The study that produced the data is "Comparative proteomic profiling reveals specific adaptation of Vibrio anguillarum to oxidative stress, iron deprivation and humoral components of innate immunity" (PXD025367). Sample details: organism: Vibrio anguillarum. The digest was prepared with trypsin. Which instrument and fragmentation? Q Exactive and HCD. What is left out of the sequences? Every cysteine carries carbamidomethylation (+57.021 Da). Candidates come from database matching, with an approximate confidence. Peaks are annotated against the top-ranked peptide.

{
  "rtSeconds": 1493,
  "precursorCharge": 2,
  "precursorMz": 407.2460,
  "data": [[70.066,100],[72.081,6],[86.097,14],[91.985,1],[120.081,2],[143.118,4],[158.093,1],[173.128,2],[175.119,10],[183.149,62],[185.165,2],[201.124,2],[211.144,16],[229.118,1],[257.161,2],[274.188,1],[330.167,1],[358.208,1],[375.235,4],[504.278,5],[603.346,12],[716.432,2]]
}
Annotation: 70.066 is imm P, 72.081 is imm V, 86.097 is imm L/I, 158.093 is y1-NH3, 173.128 is internal TV-CO, 175.119 is y1, 183.149 is a2, 201.124 is internal TV, 211.144 is b2, 229.118 is internal VE, 257.161 is y2-NH3, 274.188 is y2, 330.167 is internal VET, 358.208 is y3-NH3, 375.235 is y3, 504.278 is y4, 603.346 is y5, 716.432 is y6
Interpretation: PIVETVR 99%
Modifications: none
Molecular formula: C36H64N10O11
Error: +2.3 ppm
Share of listed intensity explained: 97%
Bonds covered: 6 of 6